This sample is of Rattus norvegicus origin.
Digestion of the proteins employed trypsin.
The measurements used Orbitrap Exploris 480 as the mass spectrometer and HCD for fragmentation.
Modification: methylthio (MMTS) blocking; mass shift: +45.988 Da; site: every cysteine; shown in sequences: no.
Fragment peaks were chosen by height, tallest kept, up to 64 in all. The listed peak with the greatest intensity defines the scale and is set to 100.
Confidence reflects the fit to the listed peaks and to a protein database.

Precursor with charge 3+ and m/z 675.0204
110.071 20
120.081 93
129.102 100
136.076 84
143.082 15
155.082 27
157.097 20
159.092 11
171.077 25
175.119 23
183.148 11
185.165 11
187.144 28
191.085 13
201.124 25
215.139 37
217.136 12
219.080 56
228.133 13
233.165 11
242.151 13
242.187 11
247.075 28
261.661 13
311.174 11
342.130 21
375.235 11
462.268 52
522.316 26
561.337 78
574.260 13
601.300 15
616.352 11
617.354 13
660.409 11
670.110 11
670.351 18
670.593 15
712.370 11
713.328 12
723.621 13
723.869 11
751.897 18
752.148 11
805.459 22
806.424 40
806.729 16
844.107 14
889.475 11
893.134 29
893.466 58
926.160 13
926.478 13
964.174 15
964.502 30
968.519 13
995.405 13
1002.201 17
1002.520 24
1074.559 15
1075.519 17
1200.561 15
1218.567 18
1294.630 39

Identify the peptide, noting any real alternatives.
DMAGLLKPAACTMLVSSLR
Match confidence: highly likely, 90%

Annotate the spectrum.
y(5)+ at 561.337; a(2)+ at 219.080; y(4)+ at 462.268; y(12)+ at 1294.630; b(2)+ at 247.075; y(1)+ at 175.119; y(7)+ at 805.459; b(12)+ at 1218.567; b(6)+ at 601.300; b(12)-H2O+ at 1200.561; b(10)+ at 968.519; int AGL at 242.151; y(3)+ at 375.235; b(7)-NH3+ at 712.370; y(8)-NH3+ at 889.475

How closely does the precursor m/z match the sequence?
theoretical_mz=675.0118; error=+12.8 ppm.

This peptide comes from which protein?
Pyruvate carboxylase, mitochondrial (Pc, P52873), residues 742 to 760.

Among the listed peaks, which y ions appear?
y1, y3, y4, y5, y7 and y12.